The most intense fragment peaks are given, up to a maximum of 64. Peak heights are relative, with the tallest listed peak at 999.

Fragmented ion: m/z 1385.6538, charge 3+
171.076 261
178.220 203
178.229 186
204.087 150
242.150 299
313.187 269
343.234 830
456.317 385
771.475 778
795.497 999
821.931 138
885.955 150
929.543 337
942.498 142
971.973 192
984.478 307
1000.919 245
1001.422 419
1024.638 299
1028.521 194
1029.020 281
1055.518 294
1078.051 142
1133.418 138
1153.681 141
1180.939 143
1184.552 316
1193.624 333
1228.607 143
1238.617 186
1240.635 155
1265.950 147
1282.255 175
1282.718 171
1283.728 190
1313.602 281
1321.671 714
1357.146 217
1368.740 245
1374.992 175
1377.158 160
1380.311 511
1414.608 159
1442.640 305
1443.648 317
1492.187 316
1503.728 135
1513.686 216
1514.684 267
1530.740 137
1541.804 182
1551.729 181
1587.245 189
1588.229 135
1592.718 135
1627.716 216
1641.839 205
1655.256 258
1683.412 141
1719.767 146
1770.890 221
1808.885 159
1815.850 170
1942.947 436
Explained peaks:
b2 242.15
b3 313.19
y3 343.23
y4 456.32
y7 795.50
y15++ 885.96
y17++ 971.97
b8 984.48
b17++ 1000.92
b17++ iso1 1001.42
y9 1024.64
y18++ 1028.52
y18++ iso1 1029.02
b9 1055.52
y19++ 1078.05
y10 1153.68
b10 1184.55
y11 1282.72
y11 iso1 1283.73
b11 1313.60
y24++ 1357.15
b12 1442.64
b12 iso1 1443.65
b13 1513.69
b13 iso1 1514.68
b14 1627.72
y14 1641.84
y15 1770.89
y17 1942.95
Top hit: LQAYLEEHAEEEANEEDVLGDETEEEETKPIELPVK - 0.99
Mods: none
Monoisotopic mass: 4153.9227 Da
Error: +4.1 ppm
Bonds covered: 20 of 35
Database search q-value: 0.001
Species: Homo sapiens
Residues whose order the peaks leave open: L1-Q2, Y4-H8, E15-D17, G20-D21, T23-E25, T28-K29, P30-E32, P34-K36

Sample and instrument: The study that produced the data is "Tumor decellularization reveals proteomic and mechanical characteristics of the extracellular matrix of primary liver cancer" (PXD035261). This sample is of Homo sapiens origin. Digested with trypsin. Setup: Orbitrap Fusion Lumos, HCD.